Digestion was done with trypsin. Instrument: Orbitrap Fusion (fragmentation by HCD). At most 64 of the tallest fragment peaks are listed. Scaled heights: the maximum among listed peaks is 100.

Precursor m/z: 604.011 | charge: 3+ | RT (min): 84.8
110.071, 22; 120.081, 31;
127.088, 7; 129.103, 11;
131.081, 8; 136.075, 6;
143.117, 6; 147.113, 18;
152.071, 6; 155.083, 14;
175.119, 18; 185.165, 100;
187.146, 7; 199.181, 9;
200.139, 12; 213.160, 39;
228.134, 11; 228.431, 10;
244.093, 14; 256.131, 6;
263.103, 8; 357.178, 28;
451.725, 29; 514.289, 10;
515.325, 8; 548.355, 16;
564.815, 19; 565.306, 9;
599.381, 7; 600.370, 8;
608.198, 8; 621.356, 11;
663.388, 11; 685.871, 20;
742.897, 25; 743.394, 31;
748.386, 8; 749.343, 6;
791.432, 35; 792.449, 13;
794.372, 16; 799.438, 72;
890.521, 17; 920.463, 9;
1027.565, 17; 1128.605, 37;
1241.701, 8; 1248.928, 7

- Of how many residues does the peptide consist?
  It has 15 residues.

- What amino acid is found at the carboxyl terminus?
  Arginine, written R.

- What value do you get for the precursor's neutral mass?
  1809.011 Da [(m/z − 1.00728) × 3].

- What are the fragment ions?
  y1 = 175.119, y4 = 548.355, y5 = 663.388, y6 = 791.432, y7 = 890.521, y8 = 1027.565, y8 2+ = 514.289, y9 = 1128.605, y9 2+ = 564.815, y10 = 1241.701, y10 2+ = 621.356, y11 2+ = 685.871, y12 2+ = 742.897, y13 2+ = 799.438, b2 = 213.160, a2 = 185.165, internal LN-CO = 200.139, internal LN = 228.134, internal NE = 244.093, internal LNE = 357.178, imm H = 110.071, imm F = 120.081, y12 2+ isotope = 743.394

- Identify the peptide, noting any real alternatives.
  VILNEITHVQDLFLR
Reliability: 99%

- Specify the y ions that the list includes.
  y1, y4, y5, y6, y7, y8, y9, y10, y11, y12 and y13.

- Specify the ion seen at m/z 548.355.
  m/z 548.355 is assigned as y4, that is, the last 4 residues (LFLR), charge 1+.

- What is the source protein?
  Ring finger protein 213 (Rnf213, A0A8I6AKP6), residues 2691 to 2705 (other genes whose proteins hold it: 1).